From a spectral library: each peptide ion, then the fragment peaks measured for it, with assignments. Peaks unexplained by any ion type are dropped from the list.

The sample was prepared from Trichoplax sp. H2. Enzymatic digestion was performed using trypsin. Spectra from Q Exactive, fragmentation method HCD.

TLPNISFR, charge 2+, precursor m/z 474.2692
70.066 / 42 = imm P
74.060 / 5 = a1
86.097 / 100 = imm L/I
120.081 / 19 = imm F
175.119 / 10 = y1
187.144 / 49 = a2
201.123 / 5 = IS internal
212.102 / 13 = PN internal
215.138 / 9 = b2
325.187 / 2 = LPN internal
358.690 / 5 = y6-NH3^2
367.201 / 18 = y6^2
409.220 / 9 = y3
522.299 / 8 = y4
636.342 / 9 = y5
733.398 / 13 = y6
Confidence: firm

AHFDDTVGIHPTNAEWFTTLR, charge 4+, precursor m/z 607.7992
175.118 / 29 = y1
181.108 / 13 = a2
201.122 / 9 = TV internal
209.102 / 83 = b2
235.117 / 6 = HP internal
271.176 / 6 = y2-NH3
288.201 / 10 = y2
313.149 / 8 = PTN internal
319.185 / 5 = y5^2
356.169 / 20 = b3
384.186 / 7 = PTNA internal
389.249 / 34 = y3
403.709 / 13 = y6-NH3^2
490.296 / 100 = y4
513.225 / 9 = PTNAE internal
547.253 / 6 = b10^2
586.222 / 8 = b5
619.354 / 14 = y5-H2O
620.340 / 6 = y5-NH3
637.365 / 81 = y5
669.260 / 6 = b6-H2O
687.271 / 7 = b6
703.323 / 18 = b13^2
738.841 / 23 = b14^2
786.340 / 8 = b7
803.363 / 24 = b15^2
803.866 / 26 = b15^2+i
805.435 / 9 = y6-H2O
823.442 / 38 = y6
843.359 / 7 = b8
956.438 / 12 = b9
1093.506 / 11 = b10
Confidence: firm

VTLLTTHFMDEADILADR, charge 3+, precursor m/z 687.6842
158.091 / 15 = y1-NH3
173.127 / 65 = a2
175.118 / 76 = y1
183.112 / 27 = b2-H2O
187.143 / 100 = TL-CO internal
197.127 / 19 = TL-H2O internal
199.179 / 24 = LL-CO internal
201.122 / 54 = b2
215.138 / 51 = TL internal
227.173 / 19 = LL internal
229.117 / 9 = DI internal
239.112 / 18 = TH internal
285.133 / 7 = HF internal
296.195 / 48 = b3-H2O
328.223 / 8 = TLL internal
340.158 / 9 = TTH internal
361.181 / 36 = y3
474.263 / 55 = y4
587.348 / 42 = y5
702.374 / 34 = y6
716.824 / 17 = y12^2
767.351 / 7 = y13^2
773.418 / 20 = y7
817.874 / 17 = y14^2
874.415 / 21 = y15^2
884.445 / 6 = y8-H2O
902.449 / 19 = y8
913.506 / 7 = b8
930.948 / 29 = y16^2
981.469 / 13 = y17^2
1017.477 / 18 = y9
1148.532 / 28 = y10
1159.562 / 6 = b10
1295.581 / 39 = y11
Confidence: firm

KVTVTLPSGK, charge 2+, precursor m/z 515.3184
72.081 / 12 = imm V
74.061 / 1 = imm T
84.081 / 67 = imm K-NH3
86.097 / 31 = imm L/I
101.107 / 7 = a1
129.102 / 100 = y1-H2O
130.086 / 5 = y1-NH3
147.113 / 9 = y1
186.124 / 3 = y2-H2O
204.134 / 5 = y2
210.160 / 3 = b2-H2O
211.144 / 4 = b2-NH3
228.170 / 6 = b2
242.149 / 2 = y5-H2O^2
291.165 / 2 = y3
302.170 / 2 = TVT internal
370.207 / 4 = y4-H2O
388.218 / 33 = y4
501.302 / 4 = y5
506.810 / 6 = p-NH3^2
602.352 / 8 = y6
701.415 / 3 = y7
802.467 / 23 = y8
901.539 / 7 = y9
Confidence: firm